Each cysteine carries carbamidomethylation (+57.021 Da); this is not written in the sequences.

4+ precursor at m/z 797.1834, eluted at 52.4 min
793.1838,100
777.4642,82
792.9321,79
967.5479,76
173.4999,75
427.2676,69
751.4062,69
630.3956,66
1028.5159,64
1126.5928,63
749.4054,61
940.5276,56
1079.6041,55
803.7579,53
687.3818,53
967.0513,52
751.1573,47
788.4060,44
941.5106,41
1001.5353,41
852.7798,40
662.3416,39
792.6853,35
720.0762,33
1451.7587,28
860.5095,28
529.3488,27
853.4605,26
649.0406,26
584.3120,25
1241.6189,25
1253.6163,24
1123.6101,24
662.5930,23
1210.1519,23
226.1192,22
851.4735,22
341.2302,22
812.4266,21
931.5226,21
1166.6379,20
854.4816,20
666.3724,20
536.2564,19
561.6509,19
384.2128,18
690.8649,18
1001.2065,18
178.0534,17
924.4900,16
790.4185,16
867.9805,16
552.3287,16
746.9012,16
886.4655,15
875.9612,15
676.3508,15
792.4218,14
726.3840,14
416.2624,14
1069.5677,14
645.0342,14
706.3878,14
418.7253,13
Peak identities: {"226.1192": "internal-PQ", "341.2302": "b3", "384.2128": "b7^2+", "416.2624": "y3", "418.7253": "b8-18^2+", "529.3488": "y4", "552.3287": "b5", "630.3956": "y5", "645.0342": "y16^3+", "649.0406": "b18^3+", "666.3724": "b6", "687.3818": "b19^3+", "706.3878": "b20^3+", "720.0762": "y18^3+", "726.3840": "y12^2+", "749.4054": "b21^3+", "777.4642": "y6", "792.6853": "parent-18^4+", "792.9321": "parent-17^4+", "793.1838": "parent-17^4+ isotope", "803.7579": "b22^3+", "852.7798": "b23^3+", "854.4816": "y14^2+", "867.9805": "b16^2+", "886.4655": "b24^3+", "940.5276": "y7", "967.0513": "y16^2+", "967.5479": "y16^2+ isotope", "1028.5159": "b10", "1069.5677": "y8", "1079.6041": "y18^2+", "1123.6101": "b21^2+", "1126.5928": "y9", "1166.6379": "y20^2+", "1210.1519": "y21^2+", "1241.6189": "y10", "1253.6163": "b12", "1451.7587": "y12"}
What it could be:
1. RALPNNTSSSPQPKKKPLDGEYFTLQIR (prob. 99%)
Theoretical neutral mass: 3184.6993 Da | Share of listed intensity explained: 64% | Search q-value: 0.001 | From protein: Cellular tumor antigen p53 (TP53, P04637) | Location: 306-333 | Species: Homo sapiens

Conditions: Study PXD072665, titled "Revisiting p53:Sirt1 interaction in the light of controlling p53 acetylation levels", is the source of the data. The sample under study is from Homo sapiens. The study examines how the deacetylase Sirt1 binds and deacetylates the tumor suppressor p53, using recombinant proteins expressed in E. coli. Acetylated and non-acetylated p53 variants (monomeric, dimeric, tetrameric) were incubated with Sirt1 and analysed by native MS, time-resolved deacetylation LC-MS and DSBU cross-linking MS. The enzyme used for digestion was trypsin. MS2 fragmentation method: HCD.